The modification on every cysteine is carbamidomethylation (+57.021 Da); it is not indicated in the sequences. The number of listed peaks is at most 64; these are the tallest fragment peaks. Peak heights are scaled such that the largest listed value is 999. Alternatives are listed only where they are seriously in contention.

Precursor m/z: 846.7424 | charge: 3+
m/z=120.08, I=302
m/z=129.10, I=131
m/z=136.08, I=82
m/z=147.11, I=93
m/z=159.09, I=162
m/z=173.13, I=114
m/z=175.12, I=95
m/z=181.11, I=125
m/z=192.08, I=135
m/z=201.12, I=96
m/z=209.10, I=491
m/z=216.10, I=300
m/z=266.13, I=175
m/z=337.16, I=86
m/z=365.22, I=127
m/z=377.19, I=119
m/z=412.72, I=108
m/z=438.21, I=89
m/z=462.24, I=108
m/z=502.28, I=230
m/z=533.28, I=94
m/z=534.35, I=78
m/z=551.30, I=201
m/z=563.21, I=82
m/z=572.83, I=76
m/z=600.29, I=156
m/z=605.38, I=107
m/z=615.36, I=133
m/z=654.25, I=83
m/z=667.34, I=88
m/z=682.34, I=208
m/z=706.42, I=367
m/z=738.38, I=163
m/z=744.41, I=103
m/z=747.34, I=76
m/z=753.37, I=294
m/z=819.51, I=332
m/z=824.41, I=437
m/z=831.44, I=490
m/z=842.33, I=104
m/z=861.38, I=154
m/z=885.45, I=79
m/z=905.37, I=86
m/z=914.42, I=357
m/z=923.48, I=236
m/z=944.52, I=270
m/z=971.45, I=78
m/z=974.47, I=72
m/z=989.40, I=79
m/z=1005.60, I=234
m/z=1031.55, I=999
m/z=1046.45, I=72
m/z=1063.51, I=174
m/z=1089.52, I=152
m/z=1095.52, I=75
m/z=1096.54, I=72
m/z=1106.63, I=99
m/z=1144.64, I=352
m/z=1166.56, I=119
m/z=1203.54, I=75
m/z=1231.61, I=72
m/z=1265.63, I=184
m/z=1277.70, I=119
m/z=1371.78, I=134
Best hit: HQN(-nh3)GAYSTFGSGAGNTWLTAFVLR [65%]; alternatively something unlisted [35%]
Measured neutral mass: 2537.205 Da
Labelled peaks:
m/z=120.08, I=302 <immonium F>
m/z=129.10, I=131 <n/a>
m/z=136.08, I=82 <immonium Y>
m/z=147.11, I=93 <n/a>
m/z=159.09, I=162 <immonium W>
m/z=173.13, I=114 <n/a>
m/z=175.12, I=95 <y1+>
m/z=181.11, I=125 <n/a>
m/z=192.08, I=135 <n/a>
m/z=201.12, I=96 <n/a>
m/z=209.10, I=491 <n/a>
m/z=216.10, I=300 <SGA internal>
m/z=266.13, I=175 <b2+>
m/z=337.16, I=86 <n/a>
m/z=365.22, I=127 <n/a>
m/z=377.19, I=119 <n/a>
m/z=412.72, I=108 <n/a>
m/z=438.21, I=89 <n/a>
m/z=462.24, I=108 <n/a>
m/z=502.28, I=230 <n/a>
m/z=533.28, I=94 <n/a>
m/z=534.35, I=78 <n/a>
m/z=551.30, I=201 <n/a>
m/z=563.21, I=82 <n/a>
m/z=572.83, I=76 <n/a>
m/z=600.29, I=156 <n/a>
m/z=605.38, I=107 <y5+>
m/z=615.36, I=133 <n/a>
m/z=654.25, I=83 <n/a>
m/z=667.34, I=88 <n/a>
m/z=682.34, I=208 <n/a>
m/z=706.42, I=367 <y6+>
m/z=738.38, I=163 <y14-NH3++>
m/z=744.41, I=103 <n/a>
m/z=747.34, I=76 <n/a>
m/z=753.37, I=294 <n/a>
m/z=819.51, I=332 <y7+>
m/z=824.41, I=437 <n/a>
m/z=831.44, I=490 <n/a>
m/z=842.33, I=104 <b8+>
m/z=861.38, I=154 <n/a>
m/z=885.45, I=79 <n/a>
m/z=905.37, I=86 <n/a>
m/z=914.42, I=357 <n/a>
m/z=923.48, I=236 <n/a>
m/z=944.52, I=270 <n/a>
m/z=971.45, I=78 <n/a>
m/z=974.47, I=72 <n/a>
m/z=989.40, I=79 <b9+>
m/z=1005.60, I=234 <y8+>
m/z=1031.55, I=999 <n/a>
m/z=1046.45, I=72 <b10+>
m/z=1063.51, I=174 <n/a>
m/z=1089.52, I=152 <n/a>
m/z=1095.52, I=75 <n/a>
m/z=1096.54, I=72 <n/a>
m/z=1106.63, I=99 <y9+>
m/z=1144.64, I=352 <n/a>
m/z=1166.56, I=119 <n/a>
m/z=1203.54, I=75 <n/a>
m/z=1231.61, I=72 <n/a>
m/z=1265.63, I=184 <n/a>
m/z=1277.70, I=119 <y11+>
m/z=1371.78, I=134 <n/a>

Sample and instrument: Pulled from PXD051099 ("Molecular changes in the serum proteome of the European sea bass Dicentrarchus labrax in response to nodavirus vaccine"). The sample was prepared from Dicentrarchus labrax. Protease used: trypsin. Spectra from Orbitrap Exploris 480.